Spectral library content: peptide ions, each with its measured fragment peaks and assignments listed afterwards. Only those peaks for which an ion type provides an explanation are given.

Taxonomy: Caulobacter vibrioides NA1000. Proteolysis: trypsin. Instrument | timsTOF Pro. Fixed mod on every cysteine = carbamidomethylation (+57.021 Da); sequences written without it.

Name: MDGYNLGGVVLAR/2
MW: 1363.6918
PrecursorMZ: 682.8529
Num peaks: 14
304.095 6 b3+
335.133 6 internal GYN
458.308 26 y4+
564.175 7 b5-NH3+
581.208 8 b5+
614.397 28 y6+
671.419 100 y7+
674.349 11 p-NH3++
677.262 5 b6-NH3+
694.287 16 b6+
784.500 35 y8+
898.546 33 y9+
1118.618 5 y11+
1364.701 40 p+
ID confidence: 99%

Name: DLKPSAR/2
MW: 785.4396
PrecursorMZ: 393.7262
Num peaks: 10
201.121 1 a2+
246.153 1 y2+
333.184 6 y3+
339.203 1 b3-H2O+
412.233 7 y4-H2O+
413.213 9 y4-NH3+
430.241 100 y4+
540.329 1 y5-H2O+
541.309 4 y5-NH3+
558.338 27 y5+
ID confidence: 99%